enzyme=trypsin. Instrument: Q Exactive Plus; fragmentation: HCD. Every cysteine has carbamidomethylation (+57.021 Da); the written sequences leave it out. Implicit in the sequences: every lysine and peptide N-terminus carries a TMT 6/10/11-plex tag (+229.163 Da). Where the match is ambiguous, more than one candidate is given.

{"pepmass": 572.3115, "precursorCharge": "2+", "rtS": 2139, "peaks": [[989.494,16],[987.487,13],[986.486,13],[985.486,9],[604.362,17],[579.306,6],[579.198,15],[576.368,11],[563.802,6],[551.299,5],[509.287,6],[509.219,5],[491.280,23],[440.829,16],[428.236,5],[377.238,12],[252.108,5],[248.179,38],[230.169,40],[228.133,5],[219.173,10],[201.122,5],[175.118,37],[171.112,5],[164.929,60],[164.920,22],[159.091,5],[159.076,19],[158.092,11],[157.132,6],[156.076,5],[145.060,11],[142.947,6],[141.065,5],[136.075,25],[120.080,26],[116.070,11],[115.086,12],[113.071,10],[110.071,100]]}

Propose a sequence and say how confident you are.
FNIHNNR, 95%

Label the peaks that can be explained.
y1	175.118
b1	377.238
b2	491.280
b3	604.362
b5^2	428.236
y1-17	158.092
a3	576.368
precursor-17^2	563.802
imm(H)	110.071
imm(F)	120.080
whole tag	230.169

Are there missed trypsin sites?
Count: 0.